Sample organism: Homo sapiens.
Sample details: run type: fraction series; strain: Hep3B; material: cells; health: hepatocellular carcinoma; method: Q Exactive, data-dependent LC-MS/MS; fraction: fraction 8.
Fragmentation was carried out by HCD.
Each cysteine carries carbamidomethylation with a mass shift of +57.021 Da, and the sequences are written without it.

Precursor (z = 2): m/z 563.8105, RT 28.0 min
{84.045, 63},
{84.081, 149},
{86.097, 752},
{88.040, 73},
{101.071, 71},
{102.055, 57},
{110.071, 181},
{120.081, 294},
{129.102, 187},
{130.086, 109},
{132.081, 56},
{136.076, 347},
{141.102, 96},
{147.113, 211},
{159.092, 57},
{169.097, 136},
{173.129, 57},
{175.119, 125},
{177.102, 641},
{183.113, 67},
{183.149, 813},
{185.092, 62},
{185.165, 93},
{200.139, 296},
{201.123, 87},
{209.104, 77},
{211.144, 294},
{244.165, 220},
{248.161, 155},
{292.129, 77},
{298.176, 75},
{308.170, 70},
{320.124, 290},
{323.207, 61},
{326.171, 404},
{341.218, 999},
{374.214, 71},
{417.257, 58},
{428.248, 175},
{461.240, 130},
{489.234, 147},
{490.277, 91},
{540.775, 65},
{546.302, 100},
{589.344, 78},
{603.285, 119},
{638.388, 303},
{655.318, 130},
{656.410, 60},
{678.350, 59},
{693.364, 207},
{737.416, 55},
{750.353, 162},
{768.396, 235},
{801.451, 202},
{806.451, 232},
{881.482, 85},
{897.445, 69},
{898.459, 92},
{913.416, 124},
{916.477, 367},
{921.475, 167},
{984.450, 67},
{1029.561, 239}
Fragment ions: y1 +K = 147.113; y2 +P = 244.165; y3 +P = 341.218; y4 +S = 428.248; y6 +PL = 638.388; y7 +Y = 801.451; y8 +D = 916.477; y9 +L = 1029.561; b2 +PL = 211.144; b3 +D = 326.171; b4 +Y = 489.234; y1-H2O = 129.102; y1-NH3 = 130.086; y3-H2O = 323.207; y8-H2O = 898.459; b7-H2O = 768.396; a2 = 183.149; a3 = 298.176; a4 = 461.240; LS-CO internal = 173.129; LS-H2O internal = 183.113; SP internal = 185.092; LS internal = 201.123; Imm-K-NH3 = 84.081; Imm-L/I = 86.097; Imm-D = 88.040; Imm-Y = 136.076
Proposed peptide: PLDYPLSPPK
Confidence in the match: secure
Mods: none
Theoretical neutral mass: 1125.6070 Da
Explained intensity: 59%
Bond coverage: 8 of 9
Protein's organism: Homo sapiens
Precursor neutral mass: 1125.606 Da